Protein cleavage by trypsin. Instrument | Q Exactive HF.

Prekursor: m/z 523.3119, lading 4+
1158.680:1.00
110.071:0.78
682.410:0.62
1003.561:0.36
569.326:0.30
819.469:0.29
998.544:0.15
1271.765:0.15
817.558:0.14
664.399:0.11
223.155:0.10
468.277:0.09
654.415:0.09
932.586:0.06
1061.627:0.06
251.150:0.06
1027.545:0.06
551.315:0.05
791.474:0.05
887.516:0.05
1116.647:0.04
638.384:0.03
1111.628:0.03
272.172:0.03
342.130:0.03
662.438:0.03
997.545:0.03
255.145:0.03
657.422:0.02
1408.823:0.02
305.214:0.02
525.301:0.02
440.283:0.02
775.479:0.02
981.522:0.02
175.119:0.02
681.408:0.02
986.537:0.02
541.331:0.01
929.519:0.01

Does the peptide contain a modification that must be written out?
The answer is yes: a TMTpro tag on the N-terminus and a TMTpro tag on K10.

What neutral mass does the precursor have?
2089.218 Da, i.e. (m/z − 1.00728) × 4.

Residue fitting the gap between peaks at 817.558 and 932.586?
The step is 115.028; aspartate (D) has residue mass 115.027 and matches it.

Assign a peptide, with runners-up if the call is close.
1. [+304.2071]-YTIHIPEDLK[+304.2071]PR, probability 99%

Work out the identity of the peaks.
- 110.071: immonium H
- 175.119: y1
- 223.155: int IH-28
- 251.150: int IH
- 255.145: y2-17
- 272.172: y2
- 305.214: tag ion
- 342.130: int PED
- 440.283: a1
- 468.277: b1
- 541.331: a2
- 551.315: b2-18
- 569.326: b2
- 654.415: a3
- 664.399: b3-18
- 682.410: b3
- 791.474: a4
- 817.558: y4
- 819.469: b4
- 887.516: int PEDLK[+304.2071]
- 932.586: y5
- 1061.627: y6
- 1158.680: y7
- 1271.765: y8
- 1408.823: y9

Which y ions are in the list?
y1, y2, y4, y5, y6, y7, y8 and y9.

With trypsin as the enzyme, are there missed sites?
Zero missed sites.

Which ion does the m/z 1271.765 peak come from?
The peak at m/z 1271.765 is assigned to y8, which represents the last 8 residues (IPEDLKPR), charge 1+.